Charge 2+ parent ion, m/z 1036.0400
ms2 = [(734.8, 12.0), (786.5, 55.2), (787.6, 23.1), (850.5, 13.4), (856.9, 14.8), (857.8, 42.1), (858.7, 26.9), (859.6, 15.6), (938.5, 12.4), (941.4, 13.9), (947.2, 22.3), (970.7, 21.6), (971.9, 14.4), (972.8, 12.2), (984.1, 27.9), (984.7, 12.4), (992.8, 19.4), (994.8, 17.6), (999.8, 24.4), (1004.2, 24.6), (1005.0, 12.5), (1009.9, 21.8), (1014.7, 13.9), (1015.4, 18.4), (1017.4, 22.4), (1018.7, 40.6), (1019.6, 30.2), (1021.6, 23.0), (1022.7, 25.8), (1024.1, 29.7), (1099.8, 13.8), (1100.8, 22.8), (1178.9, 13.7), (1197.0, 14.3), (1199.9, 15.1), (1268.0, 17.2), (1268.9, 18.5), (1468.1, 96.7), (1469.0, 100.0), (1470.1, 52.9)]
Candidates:
* SSSVATAPASLEIAPDVATQR (prob. 90%)
Calculated monoisotopic mass: 2070.0593 Da | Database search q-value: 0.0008 | Precursor neutral mass: 2070.065 Da
Identified fragments: 786.5 [y7] | 857.8 [y8] | 970.7 [y9] | 1099.8 [y10] | 1468.1 [y14] | 734.8 [y14(2+)] | 992.8 [y20(2+)] | 1268.0 [b14-18] | 787.6 [y7+i] | 858.7 [y8+i] | 971.9 [y9+i] | 1469.0 [y14+i]

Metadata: The sample was prepared from Selaginella moellendorffii. The sample: run type: fraction series; material: green tissue; extract: native protein extract, size exclusion chromatography; fraction: SEC fraction 04. The digest was prepared with trypsin. Analysis was carried out on Orbitrap Fusion Lumos. Fragment tolerance: 0.5 m/z.